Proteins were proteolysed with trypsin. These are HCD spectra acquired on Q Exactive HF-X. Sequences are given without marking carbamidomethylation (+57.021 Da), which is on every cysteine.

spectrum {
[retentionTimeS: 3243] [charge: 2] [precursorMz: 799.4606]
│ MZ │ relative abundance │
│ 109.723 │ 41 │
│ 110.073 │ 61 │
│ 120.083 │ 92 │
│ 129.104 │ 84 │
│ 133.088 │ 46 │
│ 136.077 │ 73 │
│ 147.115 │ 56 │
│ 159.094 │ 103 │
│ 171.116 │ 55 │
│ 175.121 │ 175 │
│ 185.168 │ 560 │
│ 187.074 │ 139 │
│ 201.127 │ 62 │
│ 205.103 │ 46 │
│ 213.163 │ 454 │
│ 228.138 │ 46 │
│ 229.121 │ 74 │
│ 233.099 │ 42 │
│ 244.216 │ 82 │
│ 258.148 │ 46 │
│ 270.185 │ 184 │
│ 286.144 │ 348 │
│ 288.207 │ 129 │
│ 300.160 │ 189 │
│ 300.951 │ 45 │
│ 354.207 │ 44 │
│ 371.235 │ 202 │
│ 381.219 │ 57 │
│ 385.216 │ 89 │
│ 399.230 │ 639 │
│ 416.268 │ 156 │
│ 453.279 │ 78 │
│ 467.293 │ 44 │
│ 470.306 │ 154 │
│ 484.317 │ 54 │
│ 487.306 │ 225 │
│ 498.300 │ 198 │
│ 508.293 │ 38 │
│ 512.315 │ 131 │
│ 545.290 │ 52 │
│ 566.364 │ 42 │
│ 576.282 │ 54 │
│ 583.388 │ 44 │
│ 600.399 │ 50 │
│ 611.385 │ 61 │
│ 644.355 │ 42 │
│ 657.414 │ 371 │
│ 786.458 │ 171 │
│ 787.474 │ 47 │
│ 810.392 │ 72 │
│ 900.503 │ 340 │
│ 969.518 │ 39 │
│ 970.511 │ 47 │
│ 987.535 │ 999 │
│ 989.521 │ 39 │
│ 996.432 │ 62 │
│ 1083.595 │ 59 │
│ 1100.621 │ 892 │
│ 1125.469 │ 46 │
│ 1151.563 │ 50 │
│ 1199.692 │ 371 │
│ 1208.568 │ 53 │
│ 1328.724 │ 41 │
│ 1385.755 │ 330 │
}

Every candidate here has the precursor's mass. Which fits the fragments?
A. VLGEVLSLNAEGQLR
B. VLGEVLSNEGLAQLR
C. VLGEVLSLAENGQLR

B, which is VLGEVLSNEGLAQLR.

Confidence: very strong, 99%
Assignments:
y1+ 175.121
y2+ 288.207
y3+ 416.268
y4+ 487.306
y6+ 657.414
y7+ 786.458
y8+ 900.503
y9+ 987.535
y10+ 1100.621
y11+ 1199.692
y13+ 1385.755
b2+ 213.163
b3+ 270.185
b4+ 399.230
b5+ 498.300
b6+ 611.385
y7-NH3++ 385.216
y9-H2O+ 969.518
y9-NH3+ 970.511
y10-NH3+ 1083.595
b4-H2O+ 381.219
a2+ 185.168
a4+ 371.235
a5+ 470.306
a6+ 583.388
LG internal 171.116
GE internal 187.074
LS internal 201.127
EV internal 229.121
GEV internal 286.144
LGE internal 300.160